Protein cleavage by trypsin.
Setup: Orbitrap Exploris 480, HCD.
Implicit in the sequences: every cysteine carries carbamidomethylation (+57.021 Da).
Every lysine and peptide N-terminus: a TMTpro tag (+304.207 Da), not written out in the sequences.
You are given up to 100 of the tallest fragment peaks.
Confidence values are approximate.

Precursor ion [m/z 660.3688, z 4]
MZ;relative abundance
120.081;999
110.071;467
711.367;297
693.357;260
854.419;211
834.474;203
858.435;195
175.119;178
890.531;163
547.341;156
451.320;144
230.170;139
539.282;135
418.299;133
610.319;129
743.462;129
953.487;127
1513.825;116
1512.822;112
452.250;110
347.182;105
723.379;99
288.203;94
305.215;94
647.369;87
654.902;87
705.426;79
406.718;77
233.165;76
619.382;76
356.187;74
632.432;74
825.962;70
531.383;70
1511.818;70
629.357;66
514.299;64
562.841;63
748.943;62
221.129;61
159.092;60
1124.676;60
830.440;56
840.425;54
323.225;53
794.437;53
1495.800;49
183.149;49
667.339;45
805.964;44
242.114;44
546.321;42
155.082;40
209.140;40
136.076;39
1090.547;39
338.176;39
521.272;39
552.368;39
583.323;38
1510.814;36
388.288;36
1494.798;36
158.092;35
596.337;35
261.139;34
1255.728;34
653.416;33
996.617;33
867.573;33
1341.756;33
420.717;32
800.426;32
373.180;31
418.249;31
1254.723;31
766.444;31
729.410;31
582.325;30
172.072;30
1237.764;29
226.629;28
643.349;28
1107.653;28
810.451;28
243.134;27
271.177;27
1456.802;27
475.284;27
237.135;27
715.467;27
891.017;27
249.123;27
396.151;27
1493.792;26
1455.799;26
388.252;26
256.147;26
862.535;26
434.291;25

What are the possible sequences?
M(+15.99)SATFIGNSTAIQELFKR (prob. 0.98)

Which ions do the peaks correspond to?
120.081 = imm. F | 711.367 = b4 | 693.357 = b4-H2O | 834.474 = y12 2+ | 858.435 = b5 | 175.119 = y1 | 539.282 = b2 | 610.319 = b3 | 452.250 = b1 | 305.215 = tag ion | 647.369 = b4-CH4SO | 654.902 = y8 2+ | 705.426 = y9 2+ | 619.382 = y7 2+ | 825.962 = y12-NH3 2+ | 562.841 = y6 2+ | 748.943 = y10 2+ | 221.129 = internal TF-CO | 1124.676 = y6 | 830.440 = a5 | 840.425 = b5-H2O | 794.437 = b5-CH4SO | 805.964 = y11 2+ | 546.321 = b3-CH4SO | 521.272 = b2-H2O | 158.092 = y1-NH3 | 996.617 = y5 | 867.573 = y4 | 582.325 = a3 | 172.072 = internal GN | 1237.764 = y7 | 1107.653 = y6-NH3 | 243.134 = internal EL | 475.284 = b2-CH4SO | 891.017 = y13 2+ | 249.123 = internal TF | 434.291 = y4 2+

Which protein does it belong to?
Tubulin beta-4B chain (TUBB4B, P68371), residues 363 to 380; the same sequence is also encoded elsewhere (other genes: 2).

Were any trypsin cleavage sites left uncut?
Yes, 1: after K17.

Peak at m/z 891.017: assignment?
m/z 891.017 is y13 2+: the last 13 residues (IGNSTAIQELFKR), charge 2+.